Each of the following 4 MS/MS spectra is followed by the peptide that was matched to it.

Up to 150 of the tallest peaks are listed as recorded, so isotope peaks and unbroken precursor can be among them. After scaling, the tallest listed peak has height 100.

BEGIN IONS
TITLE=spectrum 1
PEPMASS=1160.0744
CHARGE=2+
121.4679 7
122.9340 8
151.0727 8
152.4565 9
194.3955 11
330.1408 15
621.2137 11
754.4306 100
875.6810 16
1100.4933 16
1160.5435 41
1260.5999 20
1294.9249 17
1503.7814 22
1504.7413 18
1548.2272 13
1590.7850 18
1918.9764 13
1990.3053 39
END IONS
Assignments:
754.43 → y6
1503.78 → y12
1590.79 → y13
1918.98 → y17
330.14 → b3
Proposed peptides:
- SNQAGASLSPYLNFDPHYIPK - strong
Chemical formula: C106H155N27O32; Monoisotopic mass: 2318.1331 Da

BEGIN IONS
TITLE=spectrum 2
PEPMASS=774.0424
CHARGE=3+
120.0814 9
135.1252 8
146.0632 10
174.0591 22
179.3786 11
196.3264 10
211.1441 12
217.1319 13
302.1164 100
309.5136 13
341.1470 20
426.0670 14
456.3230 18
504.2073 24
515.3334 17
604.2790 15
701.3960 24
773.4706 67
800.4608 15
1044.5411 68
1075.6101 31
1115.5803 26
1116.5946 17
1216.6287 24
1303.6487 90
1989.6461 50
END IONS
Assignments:
515.33 → y4
701.40 → y6
800.46 → y7
1044.54 → y9
1115.58 → y10
1216.63 → y11
1303.65 → y12
174.06 → b1
302.12 → b2
146.06 → a1
211.14 → internal IP
341.15 → internal PNE
504.21 → internal PNEY
Proposed peptides:
- (ac)-MQIPNEYVSTAEDVADQVIR - strong
Chemical formula: C99H158N26O36S; Monoisotopic mass: 2319.1053 Da

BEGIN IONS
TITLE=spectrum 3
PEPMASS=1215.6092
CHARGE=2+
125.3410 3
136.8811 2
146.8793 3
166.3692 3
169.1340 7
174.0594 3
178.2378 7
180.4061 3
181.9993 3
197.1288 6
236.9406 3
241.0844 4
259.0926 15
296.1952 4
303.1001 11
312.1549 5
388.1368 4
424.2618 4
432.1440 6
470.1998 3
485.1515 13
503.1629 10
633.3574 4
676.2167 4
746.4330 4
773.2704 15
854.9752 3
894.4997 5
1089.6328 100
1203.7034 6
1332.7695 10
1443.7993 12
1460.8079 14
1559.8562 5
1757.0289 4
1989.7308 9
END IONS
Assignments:
633.36 → y6
746.43 → y7
1089.63 → y10
174.06 → b1
303.10 → b2
432.14 → b3
676.22 → b5
773.27 → b6
169.13 → internal PV-CO
197.13 → internal PV
241.08 → internal EE-H2O
259.09 → internal EE
296.20 → internal PVV
312.15 → internal DPV
388.14 → internal EEE
503.16 → internal EEED
Proposed peptides:
- (ac)-MEEEDPVVQEIPVFLSQSLAK - strong
Chemical formula: C108H172N24O37S; Monoisotopic mass: 2429.2036 Da

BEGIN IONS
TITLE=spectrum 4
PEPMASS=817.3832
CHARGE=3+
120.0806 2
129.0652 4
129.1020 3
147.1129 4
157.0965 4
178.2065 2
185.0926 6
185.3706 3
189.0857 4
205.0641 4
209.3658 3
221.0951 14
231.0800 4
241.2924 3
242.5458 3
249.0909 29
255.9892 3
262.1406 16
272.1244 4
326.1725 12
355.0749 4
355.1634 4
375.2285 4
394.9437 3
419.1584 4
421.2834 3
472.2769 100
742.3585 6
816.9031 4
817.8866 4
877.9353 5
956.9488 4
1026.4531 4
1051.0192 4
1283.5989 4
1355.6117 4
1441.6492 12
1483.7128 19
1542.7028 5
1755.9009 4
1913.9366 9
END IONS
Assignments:
147.11 → y1
262.14 → y2
375.23 → y3
472.28 → y4
1483.71 → y12
742.36 → y12^2
877.94 → y15^2
1051.02 → y19^2
249.09 → b2
129.10 → y1-H2O
185.09 → b2-CH4SO
231.08 → b2-H2O
419.16 → b4-H2O
221.10 → a2
129.07 → internal AG
189.09 → internal TS
326.17 → internal PLD
Proposed peptides:
- M(ox)TTSTSAGTIC(cam)EQLNHMVPLDK - strong
Chemical formula: C100H168N28O37S3; Monoisotopic mass: 2449.1287 Da

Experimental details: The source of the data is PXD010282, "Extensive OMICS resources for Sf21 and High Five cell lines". Species in the dataset: Spodoptera frugiperda and Trichoplusia ni. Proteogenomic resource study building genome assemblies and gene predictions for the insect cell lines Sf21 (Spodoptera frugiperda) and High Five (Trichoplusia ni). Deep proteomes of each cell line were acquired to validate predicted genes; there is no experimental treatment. Cleavage enzyme: trypsin. Where isotope peaks gave a fragment's charge, it was converted to its singly charged m/z.